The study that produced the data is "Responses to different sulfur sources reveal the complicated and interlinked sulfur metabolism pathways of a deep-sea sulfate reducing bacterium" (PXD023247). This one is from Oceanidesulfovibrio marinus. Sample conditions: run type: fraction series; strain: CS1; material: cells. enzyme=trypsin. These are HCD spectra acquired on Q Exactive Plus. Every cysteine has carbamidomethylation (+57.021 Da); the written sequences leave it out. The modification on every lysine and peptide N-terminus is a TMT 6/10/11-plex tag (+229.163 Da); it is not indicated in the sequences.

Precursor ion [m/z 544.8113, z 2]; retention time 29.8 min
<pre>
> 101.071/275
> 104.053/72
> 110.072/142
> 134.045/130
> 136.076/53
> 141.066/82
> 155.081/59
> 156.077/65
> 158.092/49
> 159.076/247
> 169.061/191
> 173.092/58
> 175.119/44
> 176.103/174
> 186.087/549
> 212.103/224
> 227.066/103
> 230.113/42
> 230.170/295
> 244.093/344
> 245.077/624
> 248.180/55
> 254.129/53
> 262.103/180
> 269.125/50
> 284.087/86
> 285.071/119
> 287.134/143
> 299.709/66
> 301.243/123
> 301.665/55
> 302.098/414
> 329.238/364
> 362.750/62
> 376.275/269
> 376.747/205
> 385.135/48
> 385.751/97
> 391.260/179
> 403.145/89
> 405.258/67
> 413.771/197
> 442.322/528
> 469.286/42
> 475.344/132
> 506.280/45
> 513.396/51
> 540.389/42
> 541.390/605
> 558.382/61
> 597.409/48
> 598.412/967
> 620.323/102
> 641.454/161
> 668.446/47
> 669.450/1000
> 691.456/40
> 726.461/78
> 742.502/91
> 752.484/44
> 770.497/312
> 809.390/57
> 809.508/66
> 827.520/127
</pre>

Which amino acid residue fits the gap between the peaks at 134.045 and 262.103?
Measured gap 128.058 versus residue mass 128.059: a match to glutamine (Q).

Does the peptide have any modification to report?
No, none.

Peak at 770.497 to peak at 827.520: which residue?
Taking the difference yields 57.023, in agreement with glycine (G), residue mass 57.021.

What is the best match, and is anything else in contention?
VLVGATGQD, very high, 99%

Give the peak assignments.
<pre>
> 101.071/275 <immonium Q>
> 104.053/72 <unassigned>
> 110.072/142 <unassigned>
> 134.045/130 <y(1)>
> 136.076/53 <unassigned>
> 141.066/82 <TG-H2O internal>
> 155.081/59 <AT-H2O internal>
> 156.077/65 <unassigned>
> 158.092/49 <GQ-CO internal>
> 159.076/247 <TG internal>
> 169.061/191 <unassigned>
> 173.092/58 <AT internal>
> 175.119/44 <unassigned>
> 176.103/174 <unassigned>
> 186.087/549 <GQ internal>
> 212.103/224 <GAT-H2O internal>
> 227.066/103 <unassigned>
> 230.113/42 <GAT internal>
> 230.170/295 <intact tag>
> 244.093/344 <y(2)-H2O>
> 245.077/624 <y(2)-NH3>
> 248.180/55 <unassigned>
> 254.129/53 <unassigned>
> 262.103/180 <y(2)>
> 269.125/50 <TGQ-H2O internal>
> 284.087/86 <unassigned>
> 285.071/119 <unassigned>
> 287.134/143 <TGQ internal>
> 299.709/66 <unassigned>
> 301.243/123 <a(1)>
> 301.665/55 <unassigned>
> 302.098/414 <y(3)-NH3>
> 329.238/364 <b(1)>
> 362.750/62 <unassigned>
> 376.275/269 <unassigned>
> 376.747/205 <unassigned>
> 385.135/48 <unassigned>
> 385.751/97 <unassigned>
> 391.260/179 <unassigned>
> 403.145/89 <y(4)-NH3>
> 405.258/67 <unassigned>
> 413.771/197 <unassigned>
> 442.322/528 <b(2)>
> 469.286/42 <unassigned>
> 475.344/132 <unassigned>
> 506.280/45 <unassigned>
> 513.396/51 <a(3)>
> 540.389/42 <unassigned>
> 541.390/605 <b(3)>
> 558.382/61 <unassigned>
> 597.409/48 <unassigned>
> 598.412/967 <b(4)>
> 620.323/102 <unassigned>
> 641.454/161 <a(5)>
> 668.446/47 <unassigned>
> 669.450/1000 <b(5)>
> 691.456/40 <unassigned>
> 726.461/78 <unassigned>
> 742.502/91 <a(6)>
> 752.484/44 <b(6)-H2O>
> 770.497/312 <b(6)>
> 809.390/57 <unassigned>
> 809.508/66 <b(7)-H2O>
> 827.520/127 <b(7)>
</pre>

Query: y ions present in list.
y1 and y2.